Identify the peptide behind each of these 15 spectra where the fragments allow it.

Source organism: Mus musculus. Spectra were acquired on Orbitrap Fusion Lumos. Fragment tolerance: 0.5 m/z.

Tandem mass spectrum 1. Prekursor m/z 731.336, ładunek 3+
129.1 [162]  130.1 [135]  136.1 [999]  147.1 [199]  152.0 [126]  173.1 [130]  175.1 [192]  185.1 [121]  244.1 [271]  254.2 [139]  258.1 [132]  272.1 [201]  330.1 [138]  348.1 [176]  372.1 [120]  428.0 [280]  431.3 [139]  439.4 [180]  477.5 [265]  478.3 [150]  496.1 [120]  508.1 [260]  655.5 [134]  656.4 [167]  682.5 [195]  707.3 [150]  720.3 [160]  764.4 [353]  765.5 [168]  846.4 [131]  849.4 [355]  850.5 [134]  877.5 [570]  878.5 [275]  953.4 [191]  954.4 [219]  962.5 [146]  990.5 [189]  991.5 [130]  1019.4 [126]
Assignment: unknown

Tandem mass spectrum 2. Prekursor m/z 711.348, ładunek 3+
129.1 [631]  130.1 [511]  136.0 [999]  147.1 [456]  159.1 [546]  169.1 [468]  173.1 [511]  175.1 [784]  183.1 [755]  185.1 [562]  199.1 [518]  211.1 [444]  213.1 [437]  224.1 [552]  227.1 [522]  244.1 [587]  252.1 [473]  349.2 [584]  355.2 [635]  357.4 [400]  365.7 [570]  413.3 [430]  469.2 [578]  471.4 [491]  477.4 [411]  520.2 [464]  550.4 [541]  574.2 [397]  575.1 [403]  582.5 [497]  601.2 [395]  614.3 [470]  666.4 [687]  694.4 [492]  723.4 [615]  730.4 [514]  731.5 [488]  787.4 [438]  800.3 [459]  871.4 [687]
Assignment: KDEWGLAAPIS[+79.9663]PGPLTPM[+15.9949]R (prob. 99%)
Calculated mass: 2131.0173 Da
Backbone bonds with an ion: 7 of 18
From protein: Microtubule-associated protein 2 (Map2, P20357)
Taxon: Mus musculus
Annotated peaks: y1 +R 175.1 | y4 +TPM[+15.9949] 520.2 | y6 +PL 730.4 | y7 +G 787.4 | b2 +KD 244.1 | b7 800.3 | b8 +A 871.4 | imm. W 159.1

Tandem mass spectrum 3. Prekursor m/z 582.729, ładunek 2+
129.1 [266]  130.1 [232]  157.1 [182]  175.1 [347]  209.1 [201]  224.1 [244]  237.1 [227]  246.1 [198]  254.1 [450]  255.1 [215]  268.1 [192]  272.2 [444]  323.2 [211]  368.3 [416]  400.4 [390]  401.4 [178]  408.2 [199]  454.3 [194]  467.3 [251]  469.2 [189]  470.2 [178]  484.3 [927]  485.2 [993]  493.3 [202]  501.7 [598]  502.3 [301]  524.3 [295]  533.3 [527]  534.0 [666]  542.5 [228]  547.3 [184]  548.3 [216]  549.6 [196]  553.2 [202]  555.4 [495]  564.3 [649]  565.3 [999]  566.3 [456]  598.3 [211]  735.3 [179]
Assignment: SPT[+79.9663]HEM[+15.9949]NPR (prob. 55%) / S[+79.9663]PTHEM[+15.9949]NPR (prob. 45%)
From protein: Opalin (Opalin, Q7M750)
Taxon: Mus musculus
Annotated peaks (first sequence): y1 +R 175.1 | y2 +P 272.2 | y4 +M[+15.9949]N 533.3 | y6²⁺ +HE 400.4 | y2-H2O 254.1 | b3-H3PO4 268.1 | a2 or y1-H2O 157.1 | parent-H3PO4²⁺ 534.0

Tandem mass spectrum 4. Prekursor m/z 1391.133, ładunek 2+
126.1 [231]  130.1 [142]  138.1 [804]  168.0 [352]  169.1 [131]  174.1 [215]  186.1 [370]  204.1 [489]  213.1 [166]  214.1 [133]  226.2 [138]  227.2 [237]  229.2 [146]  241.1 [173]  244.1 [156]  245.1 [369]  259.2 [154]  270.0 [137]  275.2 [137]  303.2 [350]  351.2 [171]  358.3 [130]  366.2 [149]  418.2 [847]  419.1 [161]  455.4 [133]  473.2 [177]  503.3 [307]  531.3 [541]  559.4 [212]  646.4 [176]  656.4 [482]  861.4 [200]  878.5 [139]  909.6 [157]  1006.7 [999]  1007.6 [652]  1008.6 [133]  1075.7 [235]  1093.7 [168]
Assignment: unidentified

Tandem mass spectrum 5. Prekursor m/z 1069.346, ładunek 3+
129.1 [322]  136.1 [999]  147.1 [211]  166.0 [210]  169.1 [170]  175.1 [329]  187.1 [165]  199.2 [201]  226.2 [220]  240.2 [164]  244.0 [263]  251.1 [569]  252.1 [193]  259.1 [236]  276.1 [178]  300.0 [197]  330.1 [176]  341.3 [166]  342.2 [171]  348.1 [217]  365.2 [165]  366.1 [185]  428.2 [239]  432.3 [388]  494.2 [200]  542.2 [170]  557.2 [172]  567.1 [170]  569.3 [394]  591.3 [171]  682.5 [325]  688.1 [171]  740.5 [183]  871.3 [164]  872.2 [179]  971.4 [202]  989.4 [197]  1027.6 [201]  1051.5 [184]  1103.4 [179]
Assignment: no confident match

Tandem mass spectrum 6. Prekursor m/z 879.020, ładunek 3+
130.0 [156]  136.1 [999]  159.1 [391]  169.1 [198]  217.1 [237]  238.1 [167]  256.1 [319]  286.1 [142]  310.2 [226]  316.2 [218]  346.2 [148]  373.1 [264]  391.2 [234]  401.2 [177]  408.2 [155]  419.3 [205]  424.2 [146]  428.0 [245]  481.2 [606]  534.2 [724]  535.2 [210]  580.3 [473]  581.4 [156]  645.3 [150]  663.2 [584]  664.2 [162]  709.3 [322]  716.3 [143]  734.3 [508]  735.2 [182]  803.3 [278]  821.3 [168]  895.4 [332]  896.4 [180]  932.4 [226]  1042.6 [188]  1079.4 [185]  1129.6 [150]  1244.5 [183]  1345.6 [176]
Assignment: [+42.0106]-S[+79.9663]GSYDEASEEITDSFWEVGNYK (prob. 75%) / [+42.0106]-SGS[+79.9663]YDEASEEITDSFWEVGNYK (prob. 25%)
From protein: Protein kinase C and casein kinase substrate in neurons protein 1 (Pacsin1, Q61644)
Taxon: Mus musculus
Annotated peaks (first sequence): y2 +YK 310.2 | y3 +N 424.2 | y4 +G 481.2 | y5 +V 580.3 | y6 +E 709.3 | y7 +W 895.4 | y8 +F 1042.6 | y9 +S 1129.6 | y10 +D 1244.5 | y11 +T 1345.6 | y1-NH3 130.0 | b2-H3PO4 169.1 | b3-H3PO4 256.1 | b5-H3PO4 534.2 | b6-H3PO4 663.2 | b7-H3PO4 734.3 | b8-H3PO4 821.3 | b10-H3PO4 1079.4 | imm. Y 136.1 | imm. W 159.1 | b5-H3PO4 iso1 535.2 | y5 iso1 581.4 | b6-H3PO4 iso1 664.2 | b7-H3PO4 iso1 735.2 | y7 iso1 896.4

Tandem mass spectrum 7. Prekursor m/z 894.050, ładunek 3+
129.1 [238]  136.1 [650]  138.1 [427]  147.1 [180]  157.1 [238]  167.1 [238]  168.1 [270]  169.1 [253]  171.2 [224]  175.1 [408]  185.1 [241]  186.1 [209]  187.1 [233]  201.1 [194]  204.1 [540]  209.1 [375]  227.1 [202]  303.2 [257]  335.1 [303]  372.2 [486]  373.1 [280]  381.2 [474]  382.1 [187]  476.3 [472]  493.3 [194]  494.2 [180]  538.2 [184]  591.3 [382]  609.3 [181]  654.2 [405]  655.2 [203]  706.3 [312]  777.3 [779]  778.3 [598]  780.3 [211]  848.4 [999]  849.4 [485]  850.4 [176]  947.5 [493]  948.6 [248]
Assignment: unassigned

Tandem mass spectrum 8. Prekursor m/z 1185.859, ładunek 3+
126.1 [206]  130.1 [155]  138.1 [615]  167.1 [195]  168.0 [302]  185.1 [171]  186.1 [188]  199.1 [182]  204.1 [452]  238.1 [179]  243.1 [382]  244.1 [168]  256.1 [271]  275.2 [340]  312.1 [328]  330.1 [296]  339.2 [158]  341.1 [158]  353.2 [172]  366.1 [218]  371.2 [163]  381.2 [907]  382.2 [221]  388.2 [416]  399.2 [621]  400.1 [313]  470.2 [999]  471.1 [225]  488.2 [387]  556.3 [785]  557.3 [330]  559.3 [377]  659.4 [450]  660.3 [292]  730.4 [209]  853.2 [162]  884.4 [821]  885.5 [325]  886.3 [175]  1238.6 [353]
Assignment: unknown

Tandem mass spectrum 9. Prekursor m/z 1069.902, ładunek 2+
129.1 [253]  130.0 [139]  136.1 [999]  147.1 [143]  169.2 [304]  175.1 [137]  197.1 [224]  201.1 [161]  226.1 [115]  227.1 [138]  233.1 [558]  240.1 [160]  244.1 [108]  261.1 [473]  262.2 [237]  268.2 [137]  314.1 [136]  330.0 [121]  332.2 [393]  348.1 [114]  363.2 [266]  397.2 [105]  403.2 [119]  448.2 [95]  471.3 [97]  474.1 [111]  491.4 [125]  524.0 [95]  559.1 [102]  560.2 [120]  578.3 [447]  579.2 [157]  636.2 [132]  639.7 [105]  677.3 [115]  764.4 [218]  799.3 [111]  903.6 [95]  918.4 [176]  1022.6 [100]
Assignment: M[+15.9949]LAESDDS[+79.9663]GDEESVSQTDK (prob. 75%) / M[+15.9949]LAES[+79.9663]DDSGDEESVSQTDK (prob. 20%)
From protein: Oxysterol-binding protein 1 (Osbp, Q3B7Z2)
Taxon: Mus musculus
Annotated peaks (first sequence): y1 +K 147.1 | y2 +D 262.2 | y3 +T 363.2 | y5 +SQ 578.3 | y6 +V 677.3 | y7 +S 764.4 | y9 +EE 1022.6 | b2 +M[+15.9949]L 261.1 | b3 +A 332.2 | y1-H2O 129.1 | b3-H2O 314.1 | a2 233.1 | y2-H2O or b2-NH3 244.1 | y5-H2O or y10-H2O²⁺ 560.2 | y5 iso1 579.2

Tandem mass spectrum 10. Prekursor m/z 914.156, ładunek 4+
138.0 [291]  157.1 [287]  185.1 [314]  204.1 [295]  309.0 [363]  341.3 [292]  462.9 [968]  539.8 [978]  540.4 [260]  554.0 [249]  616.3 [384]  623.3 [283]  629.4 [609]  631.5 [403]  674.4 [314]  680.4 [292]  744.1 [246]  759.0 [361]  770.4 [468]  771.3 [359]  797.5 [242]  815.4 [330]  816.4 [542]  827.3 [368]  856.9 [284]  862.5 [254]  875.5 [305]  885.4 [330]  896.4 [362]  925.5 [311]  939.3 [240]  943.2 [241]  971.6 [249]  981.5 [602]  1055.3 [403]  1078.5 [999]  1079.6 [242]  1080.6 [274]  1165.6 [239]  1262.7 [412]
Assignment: no peptide assigned

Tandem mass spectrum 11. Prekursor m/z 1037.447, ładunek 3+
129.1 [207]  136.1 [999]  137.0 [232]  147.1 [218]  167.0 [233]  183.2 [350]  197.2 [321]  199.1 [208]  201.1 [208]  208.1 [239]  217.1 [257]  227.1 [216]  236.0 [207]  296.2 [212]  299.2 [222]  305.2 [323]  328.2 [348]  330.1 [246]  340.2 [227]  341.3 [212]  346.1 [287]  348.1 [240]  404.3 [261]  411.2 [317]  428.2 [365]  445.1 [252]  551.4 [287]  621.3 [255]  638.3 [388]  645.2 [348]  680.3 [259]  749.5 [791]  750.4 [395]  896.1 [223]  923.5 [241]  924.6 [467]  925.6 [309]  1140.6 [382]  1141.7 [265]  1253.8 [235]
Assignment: unknown

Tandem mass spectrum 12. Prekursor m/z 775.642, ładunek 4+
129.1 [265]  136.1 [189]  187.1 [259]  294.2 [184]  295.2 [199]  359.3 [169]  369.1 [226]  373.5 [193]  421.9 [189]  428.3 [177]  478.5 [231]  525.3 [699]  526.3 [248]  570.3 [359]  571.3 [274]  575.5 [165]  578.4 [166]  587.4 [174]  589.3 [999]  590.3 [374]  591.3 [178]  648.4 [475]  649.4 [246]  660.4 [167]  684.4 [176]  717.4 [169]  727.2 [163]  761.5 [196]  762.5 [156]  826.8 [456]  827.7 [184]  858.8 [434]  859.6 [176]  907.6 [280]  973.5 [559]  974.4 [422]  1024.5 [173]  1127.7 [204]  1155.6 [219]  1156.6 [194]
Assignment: unidentified

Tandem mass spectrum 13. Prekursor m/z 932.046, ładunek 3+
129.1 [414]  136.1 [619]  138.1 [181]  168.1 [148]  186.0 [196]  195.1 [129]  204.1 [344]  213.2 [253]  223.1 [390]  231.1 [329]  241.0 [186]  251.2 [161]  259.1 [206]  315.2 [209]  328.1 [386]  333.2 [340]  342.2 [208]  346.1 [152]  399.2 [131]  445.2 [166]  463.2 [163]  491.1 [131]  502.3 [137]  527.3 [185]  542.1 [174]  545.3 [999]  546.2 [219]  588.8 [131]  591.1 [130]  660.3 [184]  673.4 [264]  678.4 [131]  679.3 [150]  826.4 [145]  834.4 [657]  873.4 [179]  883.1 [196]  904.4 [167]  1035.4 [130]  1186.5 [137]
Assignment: none found

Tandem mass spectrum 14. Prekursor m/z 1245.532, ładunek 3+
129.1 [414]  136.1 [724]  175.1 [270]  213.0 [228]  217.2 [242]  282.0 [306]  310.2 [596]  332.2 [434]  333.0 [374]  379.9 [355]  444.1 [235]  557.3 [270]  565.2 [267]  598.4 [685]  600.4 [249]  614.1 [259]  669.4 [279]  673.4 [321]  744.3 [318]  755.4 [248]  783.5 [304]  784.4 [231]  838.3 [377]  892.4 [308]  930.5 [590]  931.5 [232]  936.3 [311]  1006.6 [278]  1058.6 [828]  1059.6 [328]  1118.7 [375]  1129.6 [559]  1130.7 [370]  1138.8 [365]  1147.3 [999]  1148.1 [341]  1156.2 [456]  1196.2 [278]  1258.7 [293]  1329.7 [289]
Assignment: not identified

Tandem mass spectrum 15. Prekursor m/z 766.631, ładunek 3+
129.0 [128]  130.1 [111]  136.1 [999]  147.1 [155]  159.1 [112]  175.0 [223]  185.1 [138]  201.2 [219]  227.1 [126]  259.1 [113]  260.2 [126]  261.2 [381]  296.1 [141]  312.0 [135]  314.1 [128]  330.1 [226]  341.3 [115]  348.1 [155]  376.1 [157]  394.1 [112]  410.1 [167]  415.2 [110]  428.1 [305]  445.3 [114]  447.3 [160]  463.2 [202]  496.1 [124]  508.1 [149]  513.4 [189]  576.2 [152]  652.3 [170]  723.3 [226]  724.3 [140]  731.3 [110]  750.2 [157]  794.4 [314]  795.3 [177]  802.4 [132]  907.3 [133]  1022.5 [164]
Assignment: SPESLS[+79.9663]S[+79.9663]PAMEDLAM[+15.9949]EWGGK (prob. 35%) / SPES[+79.9663]LSS[+79.9663]PAMEDLAM[+15.9949]EWGGK (prob. 30%) / S[+79.9663]PESLSS[+79.9663]PAMEDLAM[+15.9949]EWGGK (prob. 20%) / SPES[+79.9663]LS[+79.9663]SPAMEDLAM[+15.9949]EWGGK (prob. 5%)
From protein: Microtubule-associated protein 1A (Map1a, Q9QYR6)
Taxon: Mus musculus
Annotated peaks (first sequence): y1 +K 147.1 | y3 +GG 261.2 | y4 +W 447.3 | y6 +M[+15.9949]E 723.3 | y7 +A 794.4 | y8 +L 907.3 | y9 +D 1022.5 | b2 +SP 185.1 | b3 +E 314.1 | b6²⁺ +SLS[+79.9663] 341.3 | b3-H2O 296.1 | b7-H3PO4 750.2 | y5 or y10²⁺ 576.2 | imm. W 159.1 | y7 iso1 795.3